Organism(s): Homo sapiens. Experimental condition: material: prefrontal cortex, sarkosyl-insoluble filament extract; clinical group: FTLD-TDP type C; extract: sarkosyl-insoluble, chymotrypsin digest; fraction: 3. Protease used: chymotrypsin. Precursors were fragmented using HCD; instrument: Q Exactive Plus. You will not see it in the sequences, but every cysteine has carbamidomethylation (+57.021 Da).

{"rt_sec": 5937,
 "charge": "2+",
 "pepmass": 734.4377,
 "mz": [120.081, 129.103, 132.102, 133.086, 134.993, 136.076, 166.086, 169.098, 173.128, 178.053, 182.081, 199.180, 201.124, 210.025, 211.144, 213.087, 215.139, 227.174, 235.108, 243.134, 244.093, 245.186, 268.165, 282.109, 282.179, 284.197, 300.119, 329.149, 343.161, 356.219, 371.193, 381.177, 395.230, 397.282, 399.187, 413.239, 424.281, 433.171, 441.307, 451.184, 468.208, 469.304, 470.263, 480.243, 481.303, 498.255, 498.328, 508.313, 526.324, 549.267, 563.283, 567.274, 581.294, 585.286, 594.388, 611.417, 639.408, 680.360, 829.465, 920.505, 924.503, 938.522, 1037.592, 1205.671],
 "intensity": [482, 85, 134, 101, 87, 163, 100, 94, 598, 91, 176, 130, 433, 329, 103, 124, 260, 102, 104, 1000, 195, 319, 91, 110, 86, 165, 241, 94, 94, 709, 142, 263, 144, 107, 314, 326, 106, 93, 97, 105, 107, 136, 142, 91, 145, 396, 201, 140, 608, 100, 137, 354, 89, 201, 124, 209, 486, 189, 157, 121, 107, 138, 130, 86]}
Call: LELIGLPDSVVSIL - confident
Molecular formula: C68H118N14O21; Theoretical neutral mass: 1466.8596 Da; Error: +0.9 ppm; Matched intensity: 53%; Bonds covered: 9 of 13; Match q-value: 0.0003; Taxon: Homo sapiens; Measured neutral mass: 1466.861 Da; Stretches of unproven order: L1-E2, P7-S9, V11-S12
Annotation:
132.10: y1
245.19: y2
829.47: y8
243.13: b2
356.22: b3
469.30: b4
526.32: b5
639.41: b6
938.52: b9
1037.59: b10
227.17: y2-H2O
508.31: b5-H2O
920.51: b9-H2O
1205.67: b12-H2O
215.14: a2
441.31: a4
498.33: a5
611.42: a6
268.17: GLP internal
282.11: PDS-H2O internal
284.20: LIG internal
300.12: PDS internal
397.28: LIGL internal
399.19: PDSV internal
413.24: ELIG internal
498.26: PDSVV internal
585.29: PDSVVS internal